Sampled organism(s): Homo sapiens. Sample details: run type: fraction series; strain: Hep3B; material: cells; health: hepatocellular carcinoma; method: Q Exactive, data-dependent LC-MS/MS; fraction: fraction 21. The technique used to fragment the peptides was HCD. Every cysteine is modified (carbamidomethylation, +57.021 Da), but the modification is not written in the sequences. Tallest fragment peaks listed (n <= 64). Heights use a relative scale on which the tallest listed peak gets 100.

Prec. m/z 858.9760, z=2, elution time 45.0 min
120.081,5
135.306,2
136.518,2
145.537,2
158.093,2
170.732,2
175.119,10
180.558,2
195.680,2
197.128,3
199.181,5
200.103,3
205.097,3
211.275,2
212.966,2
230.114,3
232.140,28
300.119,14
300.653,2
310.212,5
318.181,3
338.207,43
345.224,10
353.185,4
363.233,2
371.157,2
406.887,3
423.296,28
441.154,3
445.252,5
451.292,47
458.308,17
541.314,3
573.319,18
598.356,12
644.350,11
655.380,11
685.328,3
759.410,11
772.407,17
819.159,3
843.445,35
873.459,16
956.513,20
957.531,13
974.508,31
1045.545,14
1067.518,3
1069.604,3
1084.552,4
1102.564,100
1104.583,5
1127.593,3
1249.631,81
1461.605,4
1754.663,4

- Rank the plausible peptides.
  QLLIFGATNWDLIGR
ID confidence: confident

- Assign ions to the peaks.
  {"120.081": "immonium F", "158.093": "y1-NH3", "175.119": "y1", "205.097": "int(FG)", "230.114": "int(GAT)", "232.140": "y2", "318.181": "int(IFG)", "338.207": "b3-NH3", "345.224": "y3", "451.292": "b4-NH3", "458.308": "y4", "598.356": "b5-NH3", "655.380": "b6-NH3", "759.410": "y6", "873.459": "y7", "974.508": "y8", "1045.545": "y9", "1084.552": "y10-H2O", "1102.564": "y10", "1127.593": "b10-NH3", "1249.631": "y11"}

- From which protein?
  Protein RCC2 (RCC2, Q9P258), residues 105 to 119.

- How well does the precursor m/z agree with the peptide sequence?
  Calc. m/z 858.9752, error +0.9 ppm.

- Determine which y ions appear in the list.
  y1, y2, y3, y4, y6, y7, y8, y9, y10 and y11.